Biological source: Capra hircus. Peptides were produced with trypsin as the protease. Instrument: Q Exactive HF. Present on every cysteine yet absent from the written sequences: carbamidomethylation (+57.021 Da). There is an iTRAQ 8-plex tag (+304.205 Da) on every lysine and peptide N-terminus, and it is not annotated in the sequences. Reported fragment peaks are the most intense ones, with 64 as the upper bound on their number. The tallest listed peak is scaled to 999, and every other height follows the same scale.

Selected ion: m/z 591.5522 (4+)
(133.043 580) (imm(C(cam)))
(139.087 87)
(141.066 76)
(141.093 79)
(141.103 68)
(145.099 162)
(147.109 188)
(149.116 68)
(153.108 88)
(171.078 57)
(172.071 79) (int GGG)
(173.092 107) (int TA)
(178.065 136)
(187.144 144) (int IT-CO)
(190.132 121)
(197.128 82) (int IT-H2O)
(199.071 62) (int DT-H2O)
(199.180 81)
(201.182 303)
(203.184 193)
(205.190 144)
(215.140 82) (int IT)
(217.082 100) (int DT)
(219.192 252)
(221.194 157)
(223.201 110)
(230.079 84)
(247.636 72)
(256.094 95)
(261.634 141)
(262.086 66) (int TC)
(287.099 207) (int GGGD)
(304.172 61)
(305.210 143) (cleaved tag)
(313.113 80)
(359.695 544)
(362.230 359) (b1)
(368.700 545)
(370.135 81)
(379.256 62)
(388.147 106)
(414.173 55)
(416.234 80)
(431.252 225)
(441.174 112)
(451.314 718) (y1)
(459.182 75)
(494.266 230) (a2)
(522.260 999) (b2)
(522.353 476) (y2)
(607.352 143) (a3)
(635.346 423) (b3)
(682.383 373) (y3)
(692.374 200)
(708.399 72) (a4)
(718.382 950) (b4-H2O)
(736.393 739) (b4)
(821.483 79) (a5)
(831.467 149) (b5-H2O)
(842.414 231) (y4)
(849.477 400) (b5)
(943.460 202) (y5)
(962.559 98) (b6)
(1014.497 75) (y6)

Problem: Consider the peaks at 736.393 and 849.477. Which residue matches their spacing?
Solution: The residue mass of leucine or isoleucine (L/I) is 113.084, which matches the gap of 113.084.

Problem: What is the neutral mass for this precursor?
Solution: A neutral mass of 2362.180 Da follows from (m/z − 1.00728) × 4.

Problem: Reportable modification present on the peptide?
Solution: No, there is none to report.

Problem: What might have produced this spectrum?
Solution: GCITIIGGGDTATCCAK
Confidence in the match: firm
Also possible: none found

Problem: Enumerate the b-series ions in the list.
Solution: b1, b2, b3, b4, b5 and b6.

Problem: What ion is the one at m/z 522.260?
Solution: The ion b2 gives the peak at m/z 522.260; it corresponds to the first 2 residues (GC), charge 1+.